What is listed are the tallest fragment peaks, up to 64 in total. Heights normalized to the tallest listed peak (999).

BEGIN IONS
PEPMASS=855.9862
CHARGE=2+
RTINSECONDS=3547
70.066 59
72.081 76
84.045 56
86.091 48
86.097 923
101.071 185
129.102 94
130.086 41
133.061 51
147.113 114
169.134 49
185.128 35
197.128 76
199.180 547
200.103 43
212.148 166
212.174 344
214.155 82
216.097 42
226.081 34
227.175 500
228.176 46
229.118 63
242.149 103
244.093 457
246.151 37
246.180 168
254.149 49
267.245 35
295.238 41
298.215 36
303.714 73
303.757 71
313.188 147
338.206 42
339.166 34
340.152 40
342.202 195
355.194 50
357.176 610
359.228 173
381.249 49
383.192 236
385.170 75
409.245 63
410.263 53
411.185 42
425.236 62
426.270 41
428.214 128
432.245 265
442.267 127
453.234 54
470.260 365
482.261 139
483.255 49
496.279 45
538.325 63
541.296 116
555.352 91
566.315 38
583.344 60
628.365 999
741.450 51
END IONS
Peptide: ILDQLAQSTIPVGEVK (very strong, 99%)
PTMs: none | Monoisotopic mass: 1709.9564 Da | Precursor error: +0.9 ppm | Bond coverage: 9 of 15 | Taxon: Fructobacillus tropaeoli | Order taken from the database: A6-T9, P11-V12, G13-E14
Peak annotations: 70.07: imm P; 72.08: imm V; 84.05: imm E-H2O; 86.10: imm L/I; 101.07: imm Q; 129.10: y1-H2O; 130.09: y1-NH3; 147.11: y1; 169.13: int(PV-CO); 185.13: int(LA); 197.13: int(PV); 199.18: a2; 200.10: int(AQ); 214.16: int(QL-CO); 216.10: int(QS); 227.18: b2; 229.12: int(LD); 242.15: int(QL); 244.09: int(DQ); 246.18: y2; 254.15: int(PVG); 313.19: int(QLA); 342.20: b3; 357.18: int(LDQ); 383.19: int(PVGE); 428.21: int(DQLA); 432.25: y4; 442.27: a4; 453.23: b4-NH3; 470.26: b4; 482.26: int(PVGEV); 555.35: a5; 566.32: b5-NH3; 583.34: b5; 628.37: y6; 741.45: y7

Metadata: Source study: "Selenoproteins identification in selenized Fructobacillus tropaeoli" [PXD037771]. The sample under study is from Fructobacillus tropaeoli. The sample: strain: CRL 2034; material: cell-free extract; medium: MRSf; time: 24 h growth; extract: size-exclusion chromatography selenium peak fraction, trypsin digest. Digest: trypsin. MS2 spectra: HCD, acquired on Q Exactive HF.